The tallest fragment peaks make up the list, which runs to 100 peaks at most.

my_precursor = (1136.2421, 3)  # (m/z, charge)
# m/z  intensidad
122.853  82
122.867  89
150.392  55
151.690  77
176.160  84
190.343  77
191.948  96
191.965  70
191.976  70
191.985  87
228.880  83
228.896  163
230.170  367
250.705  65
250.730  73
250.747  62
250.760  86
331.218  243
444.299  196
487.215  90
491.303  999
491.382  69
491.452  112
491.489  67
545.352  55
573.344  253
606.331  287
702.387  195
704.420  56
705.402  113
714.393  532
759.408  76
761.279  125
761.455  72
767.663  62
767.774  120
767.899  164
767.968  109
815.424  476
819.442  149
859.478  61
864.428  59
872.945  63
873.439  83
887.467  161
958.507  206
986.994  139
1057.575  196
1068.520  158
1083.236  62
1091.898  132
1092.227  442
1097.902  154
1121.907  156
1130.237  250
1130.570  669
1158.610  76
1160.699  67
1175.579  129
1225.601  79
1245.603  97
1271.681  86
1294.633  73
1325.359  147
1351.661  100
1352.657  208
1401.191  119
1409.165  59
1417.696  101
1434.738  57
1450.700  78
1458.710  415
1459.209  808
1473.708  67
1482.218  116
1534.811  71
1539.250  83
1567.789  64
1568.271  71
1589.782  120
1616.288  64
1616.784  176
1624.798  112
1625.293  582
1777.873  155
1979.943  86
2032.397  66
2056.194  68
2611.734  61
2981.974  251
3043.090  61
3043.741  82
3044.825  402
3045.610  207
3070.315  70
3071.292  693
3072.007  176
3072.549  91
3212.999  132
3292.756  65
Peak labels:
491.303	y2 +K[+229.1629]D
606.331	y3 +N[+0.9840]
705.402	y4 +V
819.442	y5 +N
1271.681	y10
714.393	y11²⁺ +R
815.424	y13²⁺ +SD
872.945	y14²⁺ +D
986.994	y16²⁺ +VE
1175.579	y19²⁺ +TFE
1417.696	y24²⁺
1482.218	y25²⁺ +E
331.218	b1 +[+229.1629]-T
444.299	b2 +L
573.344	b3 +E
702.387	b4 +E
759.408	b5 +G
887.467	b6 +Q
958.507	b7 +A
1057.575	b8 +V
1434.738	b11 +TFE
1777.873	b14 +VED
1979.943	b16 +SD
1068.520	b17²⁺ +R
1294.633	b22²⁺
1351.661	b23²⁺ +N
1401.191	b24²⁺ +V
1458.710	b25²⁺ +N[+0.9840]
864.428	y14-NH3²⁺
1409.165	y24-NH3²⁺
1473.708	y25-NH3²⁺
545.352	a3
859.478	a6
1130.237	p-H2O³⁺
1130.570	p-NH3³⁺
230.170	whole tag
873.439	y14²⁺ 13C
1459.209	b25²⁺ 13C
Putative peptide: [+229.1629]-TLEEGQAVTFEVEDSDRGPQAVNVN[+0.9840]K[+229.1629]D
How sure: 99%
Modifications: a TMT 6/10/11-plex tag on the N-terminus, deamidation on N25 and a TMT 6/10/11-plex tag on K26; Molecular formula: C139[13C]8H234N36[15N]2O54; Precursor mass error: +3.0 ppm; Share of listed intensity explained: 52%; Cleavages seen: 17 of 26; Protein: Cold-shock protein (BWR10_05255, A0A0D6U4B7); Position in protein: 40-66; Precursor neutral mass: 3405.704 Da

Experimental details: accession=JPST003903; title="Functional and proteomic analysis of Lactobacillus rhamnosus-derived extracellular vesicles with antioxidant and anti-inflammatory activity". Origin (species): Lacticaseibacillus rhamnosus. The digest was prepared with trypsin. Fragmentation type: HCD.